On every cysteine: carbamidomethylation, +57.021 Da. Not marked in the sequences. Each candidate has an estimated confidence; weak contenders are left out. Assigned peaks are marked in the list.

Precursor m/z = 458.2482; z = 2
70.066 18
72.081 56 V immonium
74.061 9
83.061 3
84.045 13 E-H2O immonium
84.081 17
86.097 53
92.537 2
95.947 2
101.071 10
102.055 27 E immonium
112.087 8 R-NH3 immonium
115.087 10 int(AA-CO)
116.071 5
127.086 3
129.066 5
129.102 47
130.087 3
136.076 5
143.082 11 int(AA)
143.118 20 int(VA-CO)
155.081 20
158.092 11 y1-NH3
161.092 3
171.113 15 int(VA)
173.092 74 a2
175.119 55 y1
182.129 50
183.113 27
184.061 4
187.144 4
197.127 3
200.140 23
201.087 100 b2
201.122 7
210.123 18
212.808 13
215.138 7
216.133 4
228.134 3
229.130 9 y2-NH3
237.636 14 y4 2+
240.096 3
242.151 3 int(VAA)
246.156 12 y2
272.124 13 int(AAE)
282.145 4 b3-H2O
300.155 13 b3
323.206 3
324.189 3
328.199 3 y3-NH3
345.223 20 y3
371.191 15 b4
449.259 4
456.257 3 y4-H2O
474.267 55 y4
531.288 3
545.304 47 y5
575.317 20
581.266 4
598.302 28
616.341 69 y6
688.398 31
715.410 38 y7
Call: AEVAAEVAR
Match confidence: high
Formula: C38H66N12O14 | Monoisotopic mass: 914.4821 Da | Error: -0.3 ppm | Explained intensity: 61% | Bonds covered: 7 of 8 | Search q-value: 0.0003 | Neutral mass: 914.482 Da | Stretches of unproven order: A1-E2

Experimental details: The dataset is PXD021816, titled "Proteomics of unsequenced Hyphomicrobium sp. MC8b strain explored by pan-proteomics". This one is from Hyphomicrobium sp. MC8b. Sample details: strain: MC8b; material: cells; medium: mineral minimal medium; time: exponential phase; genome: PRJEB40967. The peptides come from proteins digested with trypsin. Which instrument? Q Exactive HF.